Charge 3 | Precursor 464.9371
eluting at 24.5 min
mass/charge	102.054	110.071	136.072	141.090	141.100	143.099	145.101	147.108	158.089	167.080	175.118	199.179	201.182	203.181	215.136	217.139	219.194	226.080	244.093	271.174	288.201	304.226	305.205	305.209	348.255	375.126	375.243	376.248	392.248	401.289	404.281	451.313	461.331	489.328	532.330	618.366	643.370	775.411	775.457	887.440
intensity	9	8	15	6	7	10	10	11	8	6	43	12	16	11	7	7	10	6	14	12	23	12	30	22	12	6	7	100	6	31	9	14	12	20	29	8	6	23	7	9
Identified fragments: 175.12 (y_1), 288.20 (y_2), 401.29 (y_3), 532.33 (y_4), 775.41 (y_6), 376.25 (b_1), 489.33 (b_2), 618.37 (b_3), 158.09 (y_1-NH3), 271.17 (y_2-NH3), 643.37 (y_5-H2O), 887.44 (y_7-NH3), 348.26 (a_1), 461.33 (a_2), 226.08 (int(EN-H2O)), 244.09 (int(EN)), 102.05 (imm. E), 305.21 (cleaved tag)
Interpretation: (itraq8)-ALENEMLLR [very high]
Mods: an iTRAQ 8-plex tag on the N-terminus
Precursor mass error: +10.4 ppm
Backbone bonds with an ion: 7 of 8
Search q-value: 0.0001
Neutral mass: 1391.789 Da

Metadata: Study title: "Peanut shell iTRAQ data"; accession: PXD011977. Sample from Arachis hypogaea. Sample conditions: run type: fraction series; material: shell; extract: high-pH reversed-phase peptide fraction; itraq channels: mixed treatment conditions. The proteins underwent trypsin digestion. For these measurements the instrument was TripleTOF 5600.